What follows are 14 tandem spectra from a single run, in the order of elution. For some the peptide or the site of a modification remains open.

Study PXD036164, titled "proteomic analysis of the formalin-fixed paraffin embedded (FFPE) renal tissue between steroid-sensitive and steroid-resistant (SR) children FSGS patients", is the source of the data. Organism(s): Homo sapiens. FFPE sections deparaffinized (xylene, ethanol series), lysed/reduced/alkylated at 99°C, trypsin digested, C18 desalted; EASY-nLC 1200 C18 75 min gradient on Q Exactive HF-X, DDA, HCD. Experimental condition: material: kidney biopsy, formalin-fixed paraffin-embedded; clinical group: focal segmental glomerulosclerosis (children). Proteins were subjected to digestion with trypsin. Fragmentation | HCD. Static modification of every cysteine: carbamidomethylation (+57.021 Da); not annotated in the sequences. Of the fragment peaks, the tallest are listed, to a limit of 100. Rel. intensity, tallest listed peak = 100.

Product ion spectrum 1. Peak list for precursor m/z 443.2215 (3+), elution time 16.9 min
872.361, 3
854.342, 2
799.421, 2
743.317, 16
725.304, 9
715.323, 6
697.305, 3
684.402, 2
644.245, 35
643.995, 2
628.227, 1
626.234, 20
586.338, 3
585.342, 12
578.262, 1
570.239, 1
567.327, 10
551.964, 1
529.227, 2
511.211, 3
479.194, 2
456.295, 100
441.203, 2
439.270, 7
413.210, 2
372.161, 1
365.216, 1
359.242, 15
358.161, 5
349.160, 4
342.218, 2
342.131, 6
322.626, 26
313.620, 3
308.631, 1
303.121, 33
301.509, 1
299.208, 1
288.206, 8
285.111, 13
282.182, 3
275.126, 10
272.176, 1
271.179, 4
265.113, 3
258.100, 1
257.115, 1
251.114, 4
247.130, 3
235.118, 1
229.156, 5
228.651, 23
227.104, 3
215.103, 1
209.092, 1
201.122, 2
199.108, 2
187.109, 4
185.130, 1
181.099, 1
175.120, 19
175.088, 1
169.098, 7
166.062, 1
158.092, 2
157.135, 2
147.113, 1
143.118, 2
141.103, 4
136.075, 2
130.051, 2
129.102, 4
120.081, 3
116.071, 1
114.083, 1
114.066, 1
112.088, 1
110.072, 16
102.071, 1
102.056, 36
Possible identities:
1. ALTYM[Oxidation]M[Oxidation]EALPR - 85%
2. none of these - 15%
Fragment annotation: 175.120: y(1), 272.176: y(2), 456.295: y(4), 228.651: y(4)++, 585.342: y(5), 185.130: b(2), 743.317: b(6), 872.361: b(7), 158.092: y(1)-NH3, 439.270: y(4)-NH3, 567.327: y(5)-H2O, 578.262: b(5)-H2O, 725.304: b(6)-H2O, 854.342: b(7)-H2O, 157.135: a(2), 715.323: a(6), 282.182: ALP internal, 102.056: E immonium, 112.088: R-NH3 immonium, 136.075: Y immonium

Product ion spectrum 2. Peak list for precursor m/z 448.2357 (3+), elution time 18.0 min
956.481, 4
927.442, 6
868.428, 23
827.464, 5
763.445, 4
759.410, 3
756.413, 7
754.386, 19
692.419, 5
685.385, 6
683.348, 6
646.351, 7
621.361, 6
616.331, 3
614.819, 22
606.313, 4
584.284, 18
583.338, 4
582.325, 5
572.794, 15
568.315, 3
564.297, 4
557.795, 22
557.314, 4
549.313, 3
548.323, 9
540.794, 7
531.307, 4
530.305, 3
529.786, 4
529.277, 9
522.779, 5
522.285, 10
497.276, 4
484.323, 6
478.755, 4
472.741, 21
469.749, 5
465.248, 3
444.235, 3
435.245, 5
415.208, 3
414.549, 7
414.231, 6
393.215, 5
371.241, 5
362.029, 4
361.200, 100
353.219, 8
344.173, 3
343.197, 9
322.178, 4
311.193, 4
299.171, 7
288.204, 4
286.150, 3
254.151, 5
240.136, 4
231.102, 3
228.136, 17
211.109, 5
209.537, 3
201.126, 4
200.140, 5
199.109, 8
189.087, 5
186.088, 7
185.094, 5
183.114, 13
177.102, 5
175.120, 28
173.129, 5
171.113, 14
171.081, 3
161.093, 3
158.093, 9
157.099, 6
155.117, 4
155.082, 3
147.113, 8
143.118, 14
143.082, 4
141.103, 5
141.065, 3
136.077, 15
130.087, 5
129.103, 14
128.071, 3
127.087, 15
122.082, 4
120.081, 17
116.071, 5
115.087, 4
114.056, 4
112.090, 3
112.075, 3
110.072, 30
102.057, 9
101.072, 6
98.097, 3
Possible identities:
1. TPSTEAAHIM[Oxidation]LR - 99%
Fragment annotation: 175.120: y(1), 288.204: y(2), 435.245: y(3), 548.323: y(4), 685.385: y(5), 343.197: y(5)++, 756.413: y(6), 827.464: y(7), 414.231: y(7)++, 478.755: y(8)++, 529.277: y(9)++, 572.794: y(10)++, 414.549: y(11)+++, 199.109: b(2), 158.093: y(1)-NH3, 371.241: y(3)-CH4SO, 484.323: y(4)-CH4SO, 692.419: y(6)-CH4SO, 469.749: y(8)-H2O++, 497.276: y(9)-CH4SO++, 540.794: y(10)-CH4SO++, 171.113: a(2), 102.057: E immonium, 110.072: H immonium

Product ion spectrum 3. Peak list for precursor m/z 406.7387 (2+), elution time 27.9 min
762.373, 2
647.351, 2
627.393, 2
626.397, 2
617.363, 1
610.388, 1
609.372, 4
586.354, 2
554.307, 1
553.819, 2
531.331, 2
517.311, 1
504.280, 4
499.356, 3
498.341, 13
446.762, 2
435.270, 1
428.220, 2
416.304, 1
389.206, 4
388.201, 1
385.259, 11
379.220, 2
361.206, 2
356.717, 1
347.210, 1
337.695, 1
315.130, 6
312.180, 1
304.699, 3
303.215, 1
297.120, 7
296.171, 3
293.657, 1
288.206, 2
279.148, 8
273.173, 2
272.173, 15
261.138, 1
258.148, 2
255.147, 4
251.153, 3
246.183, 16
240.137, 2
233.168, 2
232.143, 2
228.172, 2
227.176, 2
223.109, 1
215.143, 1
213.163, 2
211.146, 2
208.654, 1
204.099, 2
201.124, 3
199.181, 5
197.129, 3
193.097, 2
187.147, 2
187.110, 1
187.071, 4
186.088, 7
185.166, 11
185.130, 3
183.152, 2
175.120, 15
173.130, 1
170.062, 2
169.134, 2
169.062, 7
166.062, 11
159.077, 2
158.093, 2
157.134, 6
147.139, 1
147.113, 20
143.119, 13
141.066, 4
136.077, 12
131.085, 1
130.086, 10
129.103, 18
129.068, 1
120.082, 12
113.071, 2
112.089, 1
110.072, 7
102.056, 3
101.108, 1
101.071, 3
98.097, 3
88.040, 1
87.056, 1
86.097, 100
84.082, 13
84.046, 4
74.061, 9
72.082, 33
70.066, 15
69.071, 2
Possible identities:
1. NAEILPR - 50%
2. NAELLPR - 50%
Mass alone cannot separate the I and L versions.
Fragment annotation (top candidate): 175.120: y(1), 272.173: y(2), 385.259: y(3), 498.341: y(4), 627.393: y(5), 186.088: b(2), 315.130: b(3), 428.220: b(4), 255.147: y(2)-NH3, 609.372: y(5)-H2O, 169.062: b(2)-NH3, 297.120: b(3)-H2O, 87.056: a(1), 158.093: a(2), 70.066: P immonium, 84.046: E-H2O immonium, 86.097: L/I immonium, 102.056: E immonium, 112.089: R-NH3 immonium

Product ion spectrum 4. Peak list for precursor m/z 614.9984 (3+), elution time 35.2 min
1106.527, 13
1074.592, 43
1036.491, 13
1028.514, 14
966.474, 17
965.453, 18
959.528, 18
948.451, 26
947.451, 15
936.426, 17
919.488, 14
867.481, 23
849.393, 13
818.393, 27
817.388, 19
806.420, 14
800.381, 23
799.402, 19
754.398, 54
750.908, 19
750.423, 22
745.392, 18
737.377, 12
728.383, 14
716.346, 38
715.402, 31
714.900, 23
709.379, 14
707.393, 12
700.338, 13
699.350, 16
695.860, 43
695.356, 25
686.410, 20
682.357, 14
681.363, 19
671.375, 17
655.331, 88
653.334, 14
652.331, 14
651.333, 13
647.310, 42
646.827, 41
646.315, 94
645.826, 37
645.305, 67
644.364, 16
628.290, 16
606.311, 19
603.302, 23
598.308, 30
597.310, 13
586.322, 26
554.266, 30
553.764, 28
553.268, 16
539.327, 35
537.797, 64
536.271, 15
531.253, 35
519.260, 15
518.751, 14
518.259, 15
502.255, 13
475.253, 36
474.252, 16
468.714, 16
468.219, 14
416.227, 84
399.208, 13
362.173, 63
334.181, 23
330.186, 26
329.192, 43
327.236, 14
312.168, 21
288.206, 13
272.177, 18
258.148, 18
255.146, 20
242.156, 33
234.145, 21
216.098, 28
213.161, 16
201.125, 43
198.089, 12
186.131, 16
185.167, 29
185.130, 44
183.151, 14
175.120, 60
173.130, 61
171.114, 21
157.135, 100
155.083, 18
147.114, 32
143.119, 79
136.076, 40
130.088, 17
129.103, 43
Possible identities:
1. GASQASGPLPGPHFPLPGR - 99%
Fragment annotation: 175.120: y(1), 329.192: y(3), 539.327: y(5), 686.410: y(6), 1074.592: y(10), 537.797: y(10)++, 671.375: y(13)++, 714.900: y(14)++, 750.423: y(15)++, 216.098: b(3), 806.420: b(17)++, 312.168: y(3)-NH3, 198.089: b(3)-H2O, 849.393: b(10)-NH3, 715.402: y(14)++ 13C

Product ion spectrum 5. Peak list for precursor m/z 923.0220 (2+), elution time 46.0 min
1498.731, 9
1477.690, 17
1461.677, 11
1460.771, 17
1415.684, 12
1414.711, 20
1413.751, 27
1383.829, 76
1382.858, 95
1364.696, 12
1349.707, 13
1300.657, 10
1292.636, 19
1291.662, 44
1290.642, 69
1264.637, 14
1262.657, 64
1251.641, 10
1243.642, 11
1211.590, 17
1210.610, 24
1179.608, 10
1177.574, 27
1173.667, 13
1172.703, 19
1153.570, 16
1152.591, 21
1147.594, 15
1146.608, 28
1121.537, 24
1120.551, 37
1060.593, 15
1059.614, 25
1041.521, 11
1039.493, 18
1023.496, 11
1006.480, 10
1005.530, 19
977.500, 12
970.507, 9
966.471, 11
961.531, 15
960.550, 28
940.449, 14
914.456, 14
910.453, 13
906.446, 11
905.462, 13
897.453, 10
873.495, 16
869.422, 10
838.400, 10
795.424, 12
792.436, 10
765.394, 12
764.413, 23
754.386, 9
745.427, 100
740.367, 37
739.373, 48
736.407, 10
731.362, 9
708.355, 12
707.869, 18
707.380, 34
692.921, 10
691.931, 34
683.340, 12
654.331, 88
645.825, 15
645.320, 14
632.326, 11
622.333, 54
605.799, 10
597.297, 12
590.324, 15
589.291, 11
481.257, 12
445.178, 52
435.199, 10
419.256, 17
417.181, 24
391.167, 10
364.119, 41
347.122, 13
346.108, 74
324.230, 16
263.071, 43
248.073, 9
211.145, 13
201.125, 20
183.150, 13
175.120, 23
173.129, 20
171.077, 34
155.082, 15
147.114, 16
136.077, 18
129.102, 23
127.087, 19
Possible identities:
1. DM[Oxidation]TVPILVSKPPVFTGK - 99%
Fragment annotation: 147.114: y(1), 745.427: y(7), 960.550: y(9), 1059.614: y(10), 1172.703: y(11), 1382.858: y(13), 691.931: y(13)++, 263.071: b(2), 364.119: b(3), 129.102: y(1)-H2O, 346.108: b(3)-H2O, 445.178: b(4)-H2O, 590.324: b(11)-H2O++, 324.230: PIL internal

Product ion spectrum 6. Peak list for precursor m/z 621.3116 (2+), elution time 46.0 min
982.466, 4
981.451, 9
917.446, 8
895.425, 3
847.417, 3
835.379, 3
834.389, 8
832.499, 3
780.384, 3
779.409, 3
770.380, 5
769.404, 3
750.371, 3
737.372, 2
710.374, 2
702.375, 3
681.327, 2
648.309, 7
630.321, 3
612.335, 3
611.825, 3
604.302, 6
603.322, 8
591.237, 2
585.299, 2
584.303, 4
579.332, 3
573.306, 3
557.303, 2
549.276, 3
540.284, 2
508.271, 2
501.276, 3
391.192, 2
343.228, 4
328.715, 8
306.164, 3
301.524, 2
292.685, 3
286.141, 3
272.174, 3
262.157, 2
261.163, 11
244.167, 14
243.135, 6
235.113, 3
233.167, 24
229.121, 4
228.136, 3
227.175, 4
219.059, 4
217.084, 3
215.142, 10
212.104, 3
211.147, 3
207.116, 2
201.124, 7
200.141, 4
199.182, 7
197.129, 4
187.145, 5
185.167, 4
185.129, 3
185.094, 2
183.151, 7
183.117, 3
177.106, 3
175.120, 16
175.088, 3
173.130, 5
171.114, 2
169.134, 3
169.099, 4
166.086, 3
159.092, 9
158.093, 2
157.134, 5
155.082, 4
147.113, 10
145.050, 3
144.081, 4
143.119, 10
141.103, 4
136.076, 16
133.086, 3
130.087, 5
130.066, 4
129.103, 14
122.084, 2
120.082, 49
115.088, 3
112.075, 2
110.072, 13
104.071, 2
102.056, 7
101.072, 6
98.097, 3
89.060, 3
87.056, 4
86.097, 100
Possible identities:
1. LFFWM[Oxidation]QEPK - 99%
Fragment annotation: 147.113: y(1), 244.167: y(2), 501.276: y(4), 648.309: y(5), 834.389: y(6), 981.451: y(7), 261.163: b(2), 129.103: y(1)-H2O, 130.087: y(1)-NH3, 233.167: a(2), 86.097: L/I immonium, 101.072: Q immonium, 102.056: E immonium, 120.082: F immonium, 159.092: W immonium

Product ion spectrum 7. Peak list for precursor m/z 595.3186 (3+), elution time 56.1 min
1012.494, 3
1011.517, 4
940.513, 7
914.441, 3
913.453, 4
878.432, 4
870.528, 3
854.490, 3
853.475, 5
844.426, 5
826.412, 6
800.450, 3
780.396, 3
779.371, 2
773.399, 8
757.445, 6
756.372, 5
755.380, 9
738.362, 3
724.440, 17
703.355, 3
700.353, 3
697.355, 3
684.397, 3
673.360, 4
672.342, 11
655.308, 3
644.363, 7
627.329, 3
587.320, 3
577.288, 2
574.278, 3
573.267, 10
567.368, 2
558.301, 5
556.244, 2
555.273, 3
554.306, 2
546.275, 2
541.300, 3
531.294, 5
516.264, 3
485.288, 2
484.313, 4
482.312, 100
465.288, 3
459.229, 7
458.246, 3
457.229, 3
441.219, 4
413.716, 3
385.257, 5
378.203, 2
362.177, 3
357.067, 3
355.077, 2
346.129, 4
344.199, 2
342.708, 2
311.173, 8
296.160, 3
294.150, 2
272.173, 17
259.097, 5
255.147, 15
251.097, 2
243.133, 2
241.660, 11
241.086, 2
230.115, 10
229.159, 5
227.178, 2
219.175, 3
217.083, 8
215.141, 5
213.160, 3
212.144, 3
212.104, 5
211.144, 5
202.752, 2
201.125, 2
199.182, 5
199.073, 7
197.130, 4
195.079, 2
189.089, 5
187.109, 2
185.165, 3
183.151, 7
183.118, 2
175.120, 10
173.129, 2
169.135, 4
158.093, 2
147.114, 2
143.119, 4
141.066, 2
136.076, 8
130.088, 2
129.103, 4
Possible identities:
1. NPVFDVTASEELPLPR - 99%
Fragment annotation: 175.120: y(1), 272.173: y(2), 385.257: y(3), 482.312: y(4), 241.660: y(4)++, 724.440: y(6), 940.513: y(8), 212.104: b(2), 311.173: b(3), 458.246: b(4), 573.267: b(5), 672.342: b(6), 844.426: b(8), 158.093: y(1)-NH3, 255.147: y(2)-NH3, 465.288: y(4)-NH3, 195.079: b(2)-NH3, 294.150: b(3)-NH3, 441.219: b(4)-NH3, 556.244: b(5)-NH3, 655.308: b(6)-NH3, 755.380: b(7)-H2O, 826.412: b(8)-H2O, 913.453: b(9)-H2O, 169.135: PV-CO internal, 173.129: VT-CO internal, 183.151: LP-CO internal, 189.089: SE-CO internal, 197.130: PV internal, 199.073: SE-H2O internal, 201.125: VT internal, 211.144: LP internal, 215.141: EL-CO internal, 217.083: SE internal, 241.086: EE-H2O internal, 243.133: EL internal, 259.097: EE internal, 344.199: PVF internal, 346.129: SEE internal, 459.229: PVFD internal

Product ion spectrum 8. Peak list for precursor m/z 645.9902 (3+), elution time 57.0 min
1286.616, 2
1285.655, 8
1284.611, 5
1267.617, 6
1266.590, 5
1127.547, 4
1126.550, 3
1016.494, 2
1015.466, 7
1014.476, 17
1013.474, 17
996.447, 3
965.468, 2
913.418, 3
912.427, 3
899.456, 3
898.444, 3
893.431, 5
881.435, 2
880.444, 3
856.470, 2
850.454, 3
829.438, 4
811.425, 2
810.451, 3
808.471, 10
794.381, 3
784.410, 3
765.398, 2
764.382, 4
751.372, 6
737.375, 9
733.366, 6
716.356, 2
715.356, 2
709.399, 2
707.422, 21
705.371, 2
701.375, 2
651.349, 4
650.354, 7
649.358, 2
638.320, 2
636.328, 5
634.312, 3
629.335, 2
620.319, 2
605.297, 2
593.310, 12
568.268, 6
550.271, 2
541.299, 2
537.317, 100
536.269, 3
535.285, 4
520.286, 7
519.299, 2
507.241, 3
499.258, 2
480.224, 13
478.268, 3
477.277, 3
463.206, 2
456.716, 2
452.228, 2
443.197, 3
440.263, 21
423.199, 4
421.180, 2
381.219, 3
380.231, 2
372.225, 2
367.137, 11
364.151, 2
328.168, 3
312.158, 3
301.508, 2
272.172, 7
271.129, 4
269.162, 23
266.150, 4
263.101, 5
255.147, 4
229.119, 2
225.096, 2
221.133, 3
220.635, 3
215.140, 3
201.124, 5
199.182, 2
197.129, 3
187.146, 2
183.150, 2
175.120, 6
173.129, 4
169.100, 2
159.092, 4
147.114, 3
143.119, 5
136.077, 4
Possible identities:
1. SHTLEFQSLEDLIM[Oxidation]EK - 90%
Fragment annotation: 147.114: y(1), 423.199: y(3), 536.269: y(4), 649.358: y(5), 764.382: y(6), 893.431: y(7), 225.096: b(2), 568.268: b(5), 550.271: b(5)-H2O, 912.427: b(8)-H2O, 913.418: b(8)-NH3, 456.716: b(8)-H2O++
Likely co-fragmented peptide: DNHLLGTFDLTGIPPAPR (3+, m/z 645.35): 175.120: y(1), 272.172: y(2), 367.137: b(3), 440.263: y(4), 537.317: y(5), 707.422: y(7), 751.372: b(7), 808.471: y(8), 898.444: b(8), 1126.550: b(10), 1284.611: b(12)

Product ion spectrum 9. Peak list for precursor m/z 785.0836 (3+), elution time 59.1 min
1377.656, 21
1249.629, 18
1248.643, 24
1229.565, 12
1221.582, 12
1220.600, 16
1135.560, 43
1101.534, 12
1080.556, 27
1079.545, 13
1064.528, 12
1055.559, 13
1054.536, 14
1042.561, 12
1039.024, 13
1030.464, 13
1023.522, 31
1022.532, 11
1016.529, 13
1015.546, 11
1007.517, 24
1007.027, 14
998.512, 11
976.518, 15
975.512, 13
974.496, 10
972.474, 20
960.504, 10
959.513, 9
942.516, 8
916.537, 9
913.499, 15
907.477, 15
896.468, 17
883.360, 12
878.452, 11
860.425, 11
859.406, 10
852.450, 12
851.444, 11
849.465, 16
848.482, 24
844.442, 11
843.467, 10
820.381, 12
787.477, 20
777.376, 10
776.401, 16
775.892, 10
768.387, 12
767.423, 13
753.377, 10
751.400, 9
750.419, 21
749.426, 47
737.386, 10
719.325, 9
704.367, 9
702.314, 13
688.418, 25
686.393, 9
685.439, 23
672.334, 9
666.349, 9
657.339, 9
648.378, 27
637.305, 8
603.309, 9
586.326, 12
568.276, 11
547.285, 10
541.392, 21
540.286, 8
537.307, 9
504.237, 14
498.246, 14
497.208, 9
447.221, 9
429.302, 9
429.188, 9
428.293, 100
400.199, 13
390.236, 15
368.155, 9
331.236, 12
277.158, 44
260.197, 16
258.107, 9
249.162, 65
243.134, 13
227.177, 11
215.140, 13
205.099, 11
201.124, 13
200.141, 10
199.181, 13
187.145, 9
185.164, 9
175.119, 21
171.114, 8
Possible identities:
1. YLEEERPFAIEQVTGM[Oxidation]LLAK - 99%
Fragment annotation: 331.236: y(3), 648.378: y(6), 749.426: y(7), 848.482: y(8), 767.423: y(14)++, 974.496: y(17)++, 1039.024: y(18)++, 277.158: b(2), 820.381: b(6), 1135.560: b(9), 568.276: b(9)++, 1248.643: b(10), 1377.656: b(11), 753.377: b(12)++, 200.141: y(2)-H2O, 201.124: y(2)-NH3, 959.513: y(9)-NH3, 942.516: y(17)-CH4SO++, 249.162: a(2)

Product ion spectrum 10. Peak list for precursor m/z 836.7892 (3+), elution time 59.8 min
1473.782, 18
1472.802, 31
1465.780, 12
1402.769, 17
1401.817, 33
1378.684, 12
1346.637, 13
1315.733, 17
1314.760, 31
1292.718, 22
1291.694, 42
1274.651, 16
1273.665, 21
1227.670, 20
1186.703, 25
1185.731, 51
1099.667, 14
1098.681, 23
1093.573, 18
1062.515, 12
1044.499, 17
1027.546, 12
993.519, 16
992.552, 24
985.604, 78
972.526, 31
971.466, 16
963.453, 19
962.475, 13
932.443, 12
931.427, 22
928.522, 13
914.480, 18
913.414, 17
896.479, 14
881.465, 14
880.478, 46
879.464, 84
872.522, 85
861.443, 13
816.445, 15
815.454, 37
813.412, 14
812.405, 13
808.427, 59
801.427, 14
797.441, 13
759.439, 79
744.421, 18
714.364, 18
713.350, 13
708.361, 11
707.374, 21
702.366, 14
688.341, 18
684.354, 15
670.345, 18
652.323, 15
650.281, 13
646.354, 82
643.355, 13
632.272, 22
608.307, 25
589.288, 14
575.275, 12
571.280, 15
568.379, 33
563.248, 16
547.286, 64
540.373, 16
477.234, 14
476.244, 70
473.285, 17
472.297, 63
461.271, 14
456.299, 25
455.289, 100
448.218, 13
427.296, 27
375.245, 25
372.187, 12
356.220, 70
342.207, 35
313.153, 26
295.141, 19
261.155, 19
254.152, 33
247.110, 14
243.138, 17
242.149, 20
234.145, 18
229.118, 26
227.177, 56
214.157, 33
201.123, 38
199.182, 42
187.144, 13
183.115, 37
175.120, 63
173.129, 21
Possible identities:
1. LLEVIPSQYSSPTTIATVM[Oxidation]NLSK - 99%
Fragment annotation: 234.145: y(2), 461.271: y(4), 608.307: y(5), 707.374: y(6), 808.427: y(7), 879.464: y(8), 992.552: y(9), 1093.573: y(10), 1291.694: y(12), 646.354: y(12)++, 1465.780: y(14), 1027.546: y(19)++, 227.177: b(2), 356.220: b(3), 455.289: b(4), 568.379: b(5), 861.443: y(8)-H2O, 1273.665: y(12)-H2O, 1274.651: y(12)-NH3, 962.475: y(18)-NH3++, 199.182: a(2), 427.296: a(4), 815.454: prec-CH4SO+++, 295.141: PSQ-H2O internal, 313.153: PSQ internal, 563.248: PSQYS internal, 650.281: PSQYSS internal
Likely co-fragmented peptide: VTASESLLLLVASQNK (2+, m/z 836.99): 201.123: b(2), 261.155: y(2), 547.286: y(5), 759.439: y(7), 872.522: y(8), 985.604: y(9), 1185.731: y(11), 1314.760: y(12)

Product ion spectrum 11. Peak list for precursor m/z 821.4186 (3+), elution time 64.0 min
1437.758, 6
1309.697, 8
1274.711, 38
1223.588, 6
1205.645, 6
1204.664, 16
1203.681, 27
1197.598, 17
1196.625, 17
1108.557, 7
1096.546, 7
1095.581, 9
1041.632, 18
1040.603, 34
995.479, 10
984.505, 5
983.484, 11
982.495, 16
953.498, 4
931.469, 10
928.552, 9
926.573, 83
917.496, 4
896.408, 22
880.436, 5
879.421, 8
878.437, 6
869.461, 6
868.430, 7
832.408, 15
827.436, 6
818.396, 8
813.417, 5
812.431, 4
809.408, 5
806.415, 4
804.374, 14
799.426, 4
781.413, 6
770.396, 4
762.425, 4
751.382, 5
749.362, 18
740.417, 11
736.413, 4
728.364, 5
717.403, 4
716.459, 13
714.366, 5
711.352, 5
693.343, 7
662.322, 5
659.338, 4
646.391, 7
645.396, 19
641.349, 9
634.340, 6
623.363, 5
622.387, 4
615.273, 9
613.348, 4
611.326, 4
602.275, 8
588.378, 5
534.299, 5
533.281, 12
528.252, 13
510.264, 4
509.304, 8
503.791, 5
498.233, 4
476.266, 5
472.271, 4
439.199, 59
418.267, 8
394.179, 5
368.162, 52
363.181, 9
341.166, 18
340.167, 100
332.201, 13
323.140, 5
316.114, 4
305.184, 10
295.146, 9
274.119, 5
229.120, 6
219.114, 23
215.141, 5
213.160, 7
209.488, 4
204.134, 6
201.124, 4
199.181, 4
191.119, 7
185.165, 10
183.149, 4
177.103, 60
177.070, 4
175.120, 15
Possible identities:
1. LVEEGIVSPSDLDLVM[Oxidation]SEGLGMR - 90%
Fragment annotation: 175.120: y(1), 363.181: y(3), 476.266: y(4), 533.281: y(5), 662.322: y(6), 749.362: y(7), 896.408: y(8), 995.479: y(9), 498.233: y(9)++, 1108.557: y(10), 1223.588: y(11), 818.396: y(15)++, 213.160: b(2), 641.349: b(6), 740.417: b(7), 827.436: b(8), 931.469: y(9)-CH4SO, 510.264: b(5)-H2O, 185.165: a(2)

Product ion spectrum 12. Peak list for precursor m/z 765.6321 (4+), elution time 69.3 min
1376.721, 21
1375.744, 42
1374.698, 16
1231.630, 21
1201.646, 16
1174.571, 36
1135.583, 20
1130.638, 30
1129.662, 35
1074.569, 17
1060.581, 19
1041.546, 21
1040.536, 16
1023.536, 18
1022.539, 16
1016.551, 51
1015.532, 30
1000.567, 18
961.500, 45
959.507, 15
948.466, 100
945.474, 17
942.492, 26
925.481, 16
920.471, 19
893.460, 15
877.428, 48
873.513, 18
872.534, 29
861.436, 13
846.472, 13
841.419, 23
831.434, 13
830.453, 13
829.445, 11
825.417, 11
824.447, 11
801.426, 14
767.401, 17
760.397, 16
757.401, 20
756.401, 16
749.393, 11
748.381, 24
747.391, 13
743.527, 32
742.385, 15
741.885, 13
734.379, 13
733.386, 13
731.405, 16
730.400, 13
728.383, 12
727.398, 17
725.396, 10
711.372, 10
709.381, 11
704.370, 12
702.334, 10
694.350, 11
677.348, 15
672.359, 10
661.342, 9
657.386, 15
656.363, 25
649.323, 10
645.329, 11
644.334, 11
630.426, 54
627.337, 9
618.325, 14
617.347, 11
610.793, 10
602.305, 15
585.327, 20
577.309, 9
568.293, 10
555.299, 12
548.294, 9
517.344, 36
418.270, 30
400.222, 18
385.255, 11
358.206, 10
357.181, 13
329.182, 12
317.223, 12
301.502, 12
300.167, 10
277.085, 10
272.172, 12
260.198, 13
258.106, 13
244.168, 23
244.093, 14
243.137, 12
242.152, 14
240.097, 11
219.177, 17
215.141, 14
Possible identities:
1. [Gln->pyro-Glu]-QFAPIHAEAPEFM[Oxidation]EM[Oxidation]SVEQEILVTGIK - 90%
Fragment annotation: 260.198: y(2), 317.223: y(3), 418.270: y(4), 517.344: y(5), 630.426: y(6), 1129.662: y(10), 677.348: b(6), 748.381: b(7), 877.428: b(8), 948.466: b(9), 1174.571: b(11), 861.436: y(15)-NH3++, 920.471: a(9), 357.181: VEQ internal

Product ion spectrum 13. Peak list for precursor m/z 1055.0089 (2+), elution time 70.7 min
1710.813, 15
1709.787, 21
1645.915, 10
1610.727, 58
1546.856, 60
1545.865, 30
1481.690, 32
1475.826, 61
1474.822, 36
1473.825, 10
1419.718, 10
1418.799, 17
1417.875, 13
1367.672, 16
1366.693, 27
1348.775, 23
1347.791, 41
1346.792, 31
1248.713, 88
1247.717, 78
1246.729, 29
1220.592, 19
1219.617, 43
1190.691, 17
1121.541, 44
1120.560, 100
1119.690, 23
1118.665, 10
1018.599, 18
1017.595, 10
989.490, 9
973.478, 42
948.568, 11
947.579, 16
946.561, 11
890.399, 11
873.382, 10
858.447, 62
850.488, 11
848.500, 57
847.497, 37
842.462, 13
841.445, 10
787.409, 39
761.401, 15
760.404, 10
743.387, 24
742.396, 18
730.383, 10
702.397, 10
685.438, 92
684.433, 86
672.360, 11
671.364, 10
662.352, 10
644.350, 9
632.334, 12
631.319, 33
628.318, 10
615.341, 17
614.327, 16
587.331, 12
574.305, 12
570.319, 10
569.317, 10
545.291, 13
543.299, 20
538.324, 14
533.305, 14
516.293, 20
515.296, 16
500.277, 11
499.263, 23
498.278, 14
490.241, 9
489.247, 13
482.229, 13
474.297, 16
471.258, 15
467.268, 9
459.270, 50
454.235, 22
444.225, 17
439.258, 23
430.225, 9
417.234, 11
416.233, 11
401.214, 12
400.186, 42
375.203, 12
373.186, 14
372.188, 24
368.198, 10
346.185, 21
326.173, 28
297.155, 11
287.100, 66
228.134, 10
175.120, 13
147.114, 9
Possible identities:
1. DGNLVEDFVFDAGVGDIGNR - 99%
Fragment annotation: 175.120: y(1), 346.185: y(3), 459.270: y(4), 574.305: y(5), 631.319: y(6), 730.383: y(7), 787.409: y(8), 858.447: y(9), 973.478: y(10), 1120.560: y(11), 1219.617: y(12), 1366.693: y(13), 1481.690: y(14), 1610.727: y(15), 1709.787: y(16), 287.100: b(3), 400.186: b(4), 499.263: b(5), 890.399: b(8), 482.229: b(5)-NH3, 873.382: b(8)-NH3, 372.188: a(4), 471.258: a(5), 228.134: AGV internal

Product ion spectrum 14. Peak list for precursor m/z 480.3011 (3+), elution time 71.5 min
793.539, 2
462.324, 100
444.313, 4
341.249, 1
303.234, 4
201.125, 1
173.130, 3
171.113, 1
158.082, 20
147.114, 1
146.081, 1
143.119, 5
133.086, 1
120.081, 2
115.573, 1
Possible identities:
1. GITVFQALIHLVK - 90%
Fragment annotation: 147.114: y(1), 793.539: y(7), 171.113: b(2), 143.119: a(2), 120.081: F immonium